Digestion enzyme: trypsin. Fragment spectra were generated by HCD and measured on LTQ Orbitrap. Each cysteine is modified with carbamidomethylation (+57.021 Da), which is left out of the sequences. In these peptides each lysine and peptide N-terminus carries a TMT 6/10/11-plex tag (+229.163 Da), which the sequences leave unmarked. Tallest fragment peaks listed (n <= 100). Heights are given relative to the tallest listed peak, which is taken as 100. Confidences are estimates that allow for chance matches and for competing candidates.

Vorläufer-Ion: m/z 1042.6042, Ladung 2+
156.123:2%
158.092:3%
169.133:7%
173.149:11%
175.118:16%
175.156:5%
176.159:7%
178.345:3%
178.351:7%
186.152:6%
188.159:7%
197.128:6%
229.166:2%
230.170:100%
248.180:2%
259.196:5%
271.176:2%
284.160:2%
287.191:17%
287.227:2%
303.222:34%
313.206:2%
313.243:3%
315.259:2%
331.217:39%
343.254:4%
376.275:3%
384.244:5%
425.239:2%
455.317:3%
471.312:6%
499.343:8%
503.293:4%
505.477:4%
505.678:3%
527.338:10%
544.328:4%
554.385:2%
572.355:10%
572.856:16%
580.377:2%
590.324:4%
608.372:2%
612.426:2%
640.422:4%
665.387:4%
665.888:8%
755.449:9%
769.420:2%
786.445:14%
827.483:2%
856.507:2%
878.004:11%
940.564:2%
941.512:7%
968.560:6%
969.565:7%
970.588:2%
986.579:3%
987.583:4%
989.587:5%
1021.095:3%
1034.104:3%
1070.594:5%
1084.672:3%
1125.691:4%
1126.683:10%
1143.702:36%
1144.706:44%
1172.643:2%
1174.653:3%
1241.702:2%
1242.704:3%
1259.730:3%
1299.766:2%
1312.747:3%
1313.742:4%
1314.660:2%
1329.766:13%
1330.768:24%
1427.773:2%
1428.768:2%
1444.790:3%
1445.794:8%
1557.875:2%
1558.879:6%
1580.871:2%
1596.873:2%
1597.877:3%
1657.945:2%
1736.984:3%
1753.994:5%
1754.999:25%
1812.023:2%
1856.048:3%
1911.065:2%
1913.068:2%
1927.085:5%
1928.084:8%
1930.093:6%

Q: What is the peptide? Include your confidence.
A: TPVIDADKPVSSQLR (99%)

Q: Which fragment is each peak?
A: y1-NH3 158.092, y1 175.118, cleaved tag 230.170, y2-NH3 271.176, int PVS 284.160, a1 303.222, b1 331.217, int PVID 425.239, a3 499.343, y4 503.293, b3 527.338, int ADK 544.328, int KPV 554.385, y8 2+ 572.355, y5 590.324, a4 612.426, b4 640.422, y10 2+ 665.387, b5 755.449, y7-NH3 769.420, y7 786.445, b7 941.512, prec-NH3 2+ 1034.104, y8-H2O 1125.691, y8-NH3 1126.683, y8 1143.702, y8 13C 1144.706, y9-NH3 1241.702, y10-NH3 1312.747, y10-NH3 13C 1313.742, y10 1329.766, y11-NH3 1427.773, y11-NH3 13C 1428.768, y11 1444.790, y12 1557.875, y14-NH3 1736.984, y14 1753.994

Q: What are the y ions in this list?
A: y1, y4, y5, y7, y8, y10, y11, y12 and y14.

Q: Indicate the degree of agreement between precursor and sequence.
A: Calc. m/z 1042.6094, error -5.0 ppm.

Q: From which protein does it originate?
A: Cytoplasmic dynein 1 heavy chain 1 (DYNC1H1, Q14204, Homo sapiens), residues 122 to 136.